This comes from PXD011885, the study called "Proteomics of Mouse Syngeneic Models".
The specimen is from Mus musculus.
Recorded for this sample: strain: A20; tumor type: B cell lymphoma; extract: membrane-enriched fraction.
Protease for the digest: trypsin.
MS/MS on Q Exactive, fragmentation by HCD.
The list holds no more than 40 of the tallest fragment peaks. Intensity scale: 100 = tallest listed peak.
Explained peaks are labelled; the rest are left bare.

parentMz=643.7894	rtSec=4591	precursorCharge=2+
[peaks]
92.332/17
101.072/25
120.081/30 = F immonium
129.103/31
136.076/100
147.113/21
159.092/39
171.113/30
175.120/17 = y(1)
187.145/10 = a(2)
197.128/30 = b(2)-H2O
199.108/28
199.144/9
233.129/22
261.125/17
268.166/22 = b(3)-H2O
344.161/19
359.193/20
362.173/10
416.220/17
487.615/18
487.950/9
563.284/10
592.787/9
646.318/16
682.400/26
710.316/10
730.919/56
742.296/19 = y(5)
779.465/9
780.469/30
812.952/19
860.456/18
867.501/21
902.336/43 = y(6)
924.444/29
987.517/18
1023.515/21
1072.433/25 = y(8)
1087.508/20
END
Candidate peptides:
  LTAVC[+57.0215]MEC[+57.0215]FR: fairly high, 90%
Mods: carbamidomethylation on C5 and carbamidomethylation on C8
Chemical formula: C53H87N15O16S3
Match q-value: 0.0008
Measured neutral mass: 1285.564 Da
Residues the ladder does not order: L1-T2, A3-V4, M6-F9